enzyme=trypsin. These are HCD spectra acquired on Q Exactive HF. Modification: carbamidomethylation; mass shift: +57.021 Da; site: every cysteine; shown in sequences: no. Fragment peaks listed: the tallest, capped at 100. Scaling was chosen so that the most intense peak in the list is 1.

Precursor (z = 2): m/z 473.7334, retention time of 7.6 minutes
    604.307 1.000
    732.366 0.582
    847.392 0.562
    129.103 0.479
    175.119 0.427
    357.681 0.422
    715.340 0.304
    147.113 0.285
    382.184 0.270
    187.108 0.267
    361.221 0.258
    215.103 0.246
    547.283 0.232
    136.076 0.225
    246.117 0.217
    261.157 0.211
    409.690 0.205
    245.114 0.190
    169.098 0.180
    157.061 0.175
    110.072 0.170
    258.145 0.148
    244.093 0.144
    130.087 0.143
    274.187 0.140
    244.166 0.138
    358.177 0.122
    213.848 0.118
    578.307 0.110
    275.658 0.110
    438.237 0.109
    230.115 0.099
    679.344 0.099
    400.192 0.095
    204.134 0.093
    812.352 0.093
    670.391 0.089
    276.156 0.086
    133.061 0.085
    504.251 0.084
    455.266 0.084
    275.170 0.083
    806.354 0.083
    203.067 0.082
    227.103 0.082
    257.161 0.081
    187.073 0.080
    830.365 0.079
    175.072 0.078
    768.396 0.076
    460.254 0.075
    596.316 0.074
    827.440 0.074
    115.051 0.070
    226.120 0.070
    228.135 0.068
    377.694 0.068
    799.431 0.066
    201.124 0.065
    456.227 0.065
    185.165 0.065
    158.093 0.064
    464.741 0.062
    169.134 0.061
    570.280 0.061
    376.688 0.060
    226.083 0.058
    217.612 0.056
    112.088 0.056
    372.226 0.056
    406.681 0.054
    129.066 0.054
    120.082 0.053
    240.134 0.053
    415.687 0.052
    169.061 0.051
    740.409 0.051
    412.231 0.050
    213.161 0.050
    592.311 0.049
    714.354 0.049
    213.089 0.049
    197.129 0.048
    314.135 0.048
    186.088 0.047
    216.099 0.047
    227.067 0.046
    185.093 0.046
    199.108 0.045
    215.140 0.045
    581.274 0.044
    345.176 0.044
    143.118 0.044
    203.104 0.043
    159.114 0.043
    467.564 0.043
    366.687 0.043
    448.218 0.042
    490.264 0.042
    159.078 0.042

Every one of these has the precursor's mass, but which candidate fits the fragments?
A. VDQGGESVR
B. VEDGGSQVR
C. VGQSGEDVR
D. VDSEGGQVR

VDQGGESVR (A). b and y ion matches: 10 for A, 3 for B, 3 for C and 6 for D.

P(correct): 99%
Fragment ions:
mz,ion
175.12,y1
274.19,y2
361.22,y3
490.26,y4
547.28,y5
604.31,y6
732.37,y7
366.69,y7^2
847.39,y8
215.10,b2
158.09,y1-NH3
257.16,y2-NH3
714.35,y7-H2O
715.34,y7-NH3
357.68,y7-H2O^2
358.18,y7-NH3^2
830.37,y8-NH3
415.69,y8-NH3^2
187.11,a2
226.08,int. GGE-H2O
244.09,int. GGE
112.09,imm R-NH3